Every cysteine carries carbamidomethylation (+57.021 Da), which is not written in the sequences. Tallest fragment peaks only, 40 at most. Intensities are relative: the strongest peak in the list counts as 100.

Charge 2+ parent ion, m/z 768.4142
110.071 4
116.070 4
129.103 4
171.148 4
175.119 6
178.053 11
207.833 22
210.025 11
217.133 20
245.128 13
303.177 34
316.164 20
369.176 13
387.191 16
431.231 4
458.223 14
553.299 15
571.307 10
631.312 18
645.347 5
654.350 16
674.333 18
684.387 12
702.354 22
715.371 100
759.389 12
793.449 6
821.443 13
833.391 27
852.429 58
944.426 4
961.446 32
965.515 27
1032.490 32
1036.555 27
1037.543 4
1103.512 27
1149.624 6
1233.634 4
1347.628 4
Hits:
  LDGTLALHPTVDGAR (confidence 99%)
Share of listed intensity explained: 54% | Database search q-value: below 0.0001 | Taxon: Amycolatopsis mediterranei | Neutral mass: 1534.814 Da
What each peak is:
  715.37 y7
  852.43 y8
  303.18 y3
  1036.56 y10
  965.52 y9
  654.35 y13 2+
  387.19 b4
  553.30 b6-H2O
  821.44 b8
  369.18 b4-H2O
  684.39 b7
  571.31 b6
  175.12 y1
  1149.62 y11
  793.45 a8
  645.35 y13-H2O 2+
  1233.63 b12
  110.07 imm H

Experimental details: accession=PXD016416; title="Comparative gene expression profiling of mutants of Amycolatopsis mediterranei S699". Organism: Amycolatopsis mediterranei S699. Conditions of this sample: material: cells. Protease: trypsin. The mass spectrometer used for acquisition was Q Exactive.